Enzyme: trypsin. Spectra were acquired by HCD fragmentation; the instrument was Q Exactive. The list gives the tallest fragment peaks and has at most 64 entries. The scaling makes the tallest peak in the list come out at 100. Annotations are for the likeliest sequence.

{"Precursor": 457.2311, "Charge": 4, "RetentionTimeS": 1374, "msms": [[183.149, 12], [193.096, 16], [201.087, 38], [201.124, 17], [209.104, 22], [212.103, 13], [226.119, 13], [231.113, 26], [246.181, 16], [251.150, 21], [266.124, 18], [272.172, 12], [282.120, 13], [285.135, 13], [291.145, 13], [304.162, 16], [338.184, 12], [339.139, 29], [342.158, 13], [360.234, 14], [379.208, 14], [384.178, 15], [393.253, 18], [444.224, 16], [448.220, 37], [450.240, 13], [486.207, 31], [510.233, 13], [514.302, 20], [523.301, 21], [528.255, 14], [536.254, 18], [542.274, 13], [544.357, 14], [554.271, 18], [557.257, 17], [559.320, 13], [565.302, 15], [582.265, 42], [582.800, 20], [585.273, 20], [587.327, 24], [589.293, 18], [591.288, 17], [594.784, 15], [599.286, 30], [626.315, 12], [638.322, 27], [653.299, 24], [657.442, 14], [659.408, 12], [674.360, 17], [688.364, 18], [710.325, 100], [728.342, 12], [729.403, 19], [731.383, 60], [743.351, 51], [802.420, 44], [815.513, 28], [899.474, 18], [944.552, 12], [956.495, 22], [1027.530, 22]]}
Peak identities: 201.087 b(2); 226.119 int AGP; 246.181 y(2); 266.124 int HAG; 282.120 int SGH; 339.139 int GSGH; 342.158 int GHF; 379.208 int IHAG; 393.253 y(3); 450.240 y(9)++; 582.800 y(12)++; 587.327 y(5); 674.360 y(6); 731.383 y(7); 802.420 y(8); 899.474 y(9); 956.495 y(10); 1027.530 y(11)
Suggested sequence: AEQGYIHAGPAGSGHFVK (prob. 99%)
Molecular formula: C82H120N24O24 | Theoretical neutral mass: 1824.8907 Da | Share of listed intensity explained: 30% | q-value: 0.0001 | Neutral mass: 1824.895 Da | Residues the ladder does not order: A1-E2, Q3-I6, G14-H15, V17-K18